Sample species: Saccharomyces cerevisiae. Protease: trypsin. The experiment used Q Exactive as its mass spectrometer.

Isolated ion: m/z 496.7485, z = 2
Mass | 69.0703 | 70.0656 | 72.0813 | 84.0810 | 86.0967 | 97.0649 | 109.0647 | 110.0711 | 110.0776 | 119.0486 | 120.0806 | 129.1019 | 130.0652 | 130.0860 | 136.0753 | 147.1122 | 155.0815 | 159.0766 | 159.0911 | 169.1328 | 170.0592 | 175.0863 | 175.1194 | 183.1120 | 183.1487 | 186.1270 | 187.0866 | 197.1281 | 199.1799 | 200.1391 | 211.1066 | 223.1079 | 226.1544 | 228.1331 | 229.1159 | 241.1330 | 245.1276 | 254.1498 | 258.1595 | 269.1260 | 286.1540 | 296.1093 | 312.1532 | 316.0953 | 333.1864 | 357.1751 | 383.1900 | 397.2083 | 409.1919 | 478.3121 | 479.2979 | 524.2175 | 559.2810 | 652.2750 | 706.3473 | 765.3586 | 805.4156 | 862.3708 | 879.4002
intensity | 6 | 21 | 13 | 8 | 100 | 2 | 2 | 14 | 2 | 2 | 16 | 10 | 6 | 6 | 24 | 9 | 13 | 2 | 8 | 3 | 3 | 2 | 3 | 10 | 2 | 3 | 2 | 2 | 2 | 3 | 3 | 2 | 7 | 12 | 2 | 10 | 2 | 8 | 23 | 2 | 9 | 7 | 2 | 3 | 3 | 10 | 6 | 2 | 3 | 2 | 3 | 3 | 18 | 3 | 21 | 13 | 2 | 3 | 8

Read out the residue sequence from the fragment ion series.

Precursor (2+) at m/z 496.7485: neutral mass 991.482 Da.

y ladder from the C-terminus, baseline water + proton = 19.018:
y1 147.1122: +128.0944 = K
y2 296.1093: +148.9971 = C(+45.99)
y3 409.1919: +113.0826 = L/I
y4 524.2175: +115.0256 = D
y5 652.2750: +128.0575 = Q
y6 765.3586: +113.0836 = L/I
y7 879.4002: +114.0416 = N
Gap between the last y ion and the whole peptide (MH+): 113.09 = L/I

Match = INLQDIC(+45.99)K, mass (calc.) = 991.483 Da. The ladders do not distinguish L from I.

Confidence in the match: confident, 99%
Labelled peaks: {"imm K-NH3": 84.0810, "imm L/I": 86.0967, "y1-H2O": 129.1019, "y1-NH3": 130.0860, "y1": 147.1122, "a2": 200.1391, "b2-NH3": 211.1066, "b2": 228.1331, "y2": 296.1093, "internal LQD": 357.1751, "y3": 409.1919, "y4": 524.2175, "y5": 652.2750, "y6": 765.3586, "y7-NH3": 862.3708, "y7": 879.4002}